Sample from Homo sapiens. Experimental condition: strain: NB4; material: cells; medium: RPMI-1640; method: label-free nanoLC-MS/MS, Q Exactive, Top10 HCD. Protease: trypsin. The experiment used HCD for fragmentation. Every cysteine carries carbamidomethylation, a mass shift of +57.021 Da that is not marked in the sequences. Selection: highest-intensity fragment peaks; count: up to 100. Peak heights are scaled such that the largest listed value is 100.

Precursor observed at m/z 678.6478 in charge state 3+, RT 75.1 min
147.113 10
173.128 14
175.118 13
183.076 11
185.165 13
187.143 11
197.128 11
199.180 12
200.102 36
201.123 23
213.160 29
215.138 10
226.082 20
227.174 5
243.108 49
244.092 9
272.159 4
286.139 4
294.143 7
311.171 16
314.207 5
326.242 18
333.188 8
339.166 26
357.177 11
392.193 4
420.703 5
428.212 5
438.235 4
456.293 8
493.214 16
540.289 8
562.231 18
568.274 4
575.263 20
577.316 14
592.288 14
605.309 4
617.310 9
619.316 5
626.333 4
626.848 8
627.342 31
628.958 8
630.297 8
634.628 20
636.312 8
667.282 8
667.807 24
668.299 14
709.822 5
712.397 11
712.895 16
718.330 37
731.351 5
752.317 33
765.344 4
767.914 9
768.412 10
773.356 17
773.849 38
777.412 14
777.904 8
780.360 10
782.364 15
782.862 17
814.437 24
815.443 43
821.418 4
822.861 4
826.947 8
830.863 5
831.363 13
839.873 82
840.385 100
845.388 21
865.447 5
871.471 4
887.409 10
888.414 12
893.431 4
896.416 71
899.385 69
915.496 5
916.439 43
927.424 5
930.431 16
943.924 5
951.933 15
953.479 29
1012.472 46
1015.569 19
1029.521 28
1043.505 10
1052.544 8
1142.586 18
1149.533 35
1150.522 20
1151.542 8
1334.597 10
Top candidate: [+43.0058]-AQLDQTGQHLFCVCGTR
How sure: 99%
Mods: carbamylation on the N-terminus
Molecular formula: C83H132N28O28S2
Theoretical neutral mass: 2032.9207 Da
Mass error: +0.4 ppm
Share of listed intensity explained: 44%
Species: Homo sapiens
Observed mass: 2032.922 Da
Ions assigned: y1 = 175.118, b2-17 = 226.082, b2 = 243.108, int DQ = 244.092, y3 = 333.188, b3-17 = 339.166, int QLD = 357.177, y4 = 493.214, b10(2+) = 568.274, y9(2+) = 575.263, y5 = 592.288, y10-18(2+) = 630.297, y11(2+) = 667.807, y12-17(2+) = 709.822, y12(2+) = 718.330, y6 = 752.317, y13-18(2+) = 773.356, y13-17(2+) = 773.849, y13(2+) = 782.364, y13(2+) isotope = 782.862, y14-18(2+) = 830.863, y14-17(2+) = 831.363, y14(2+) = 839.873, y15-18(2+) = 887.409, y15(2+) = 896.416, y7 = 899.385, y16-17(2+) = 951.933, y8 = 1012.472, y9 = 1149.533, y11 = 1334.597